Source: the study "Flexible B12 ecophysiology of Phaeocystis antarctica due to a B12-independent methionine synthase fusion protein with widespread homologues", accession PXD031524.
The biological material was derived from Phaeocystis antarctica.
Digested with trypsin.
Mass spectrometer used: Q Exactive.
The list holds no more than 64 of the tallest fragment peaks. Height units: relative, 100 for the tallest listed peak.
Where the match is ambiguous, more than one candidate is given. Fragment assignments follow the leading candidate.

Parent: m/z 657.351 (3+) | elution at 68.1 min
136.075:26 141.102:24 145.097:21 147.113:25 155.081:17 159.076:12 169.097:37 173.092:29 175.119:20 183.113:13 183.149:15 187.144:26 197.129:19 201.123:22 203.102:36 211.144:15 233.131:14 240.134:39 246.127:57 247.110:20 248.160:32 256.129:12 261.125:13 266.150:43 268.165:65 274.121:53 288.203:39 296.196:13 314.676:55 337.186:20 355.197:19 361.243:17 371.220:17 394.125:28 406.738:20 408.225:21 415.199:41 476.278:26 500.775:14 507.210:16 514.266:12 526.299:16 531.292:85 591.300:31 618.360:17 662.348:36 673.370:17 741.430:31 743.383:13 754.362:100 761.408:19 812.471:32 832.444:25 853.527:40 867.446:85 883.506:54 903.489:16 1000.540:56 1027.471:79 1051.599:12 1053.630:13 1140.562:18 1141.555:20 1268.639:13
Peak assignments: 203.10 = y2, 240.13 = b3, 256.13 = y3-H2O, 337.19 = b4, 408.23 = b5, 673.37 = b8, 883.51 = b10
Candidate peptides:
#1 AAPPAPPAPIAAPAVM(ox)VSAASP | 0.90
Modifications: oxidation on M16
Calculated monoisotopic mass: 1969.0343 Da
Explained intensity: 10%
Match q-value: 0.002
Source protein: Prohibitin (PANT1444_LOCUS11121, A0A7S0EQP5)
Position in protein: 289-310
Looks chimeric with: ATLC(cam)IYDDLTK, charge 2, m/z 656.82; its peaks: 147.11 = y1, 173.09 = b2, 248.16 = y2, 361.24 = y3, 591.30 = y5, 754.36 = y6, 867.45 = y7, 1027.47 = y8, 1140.56 = y9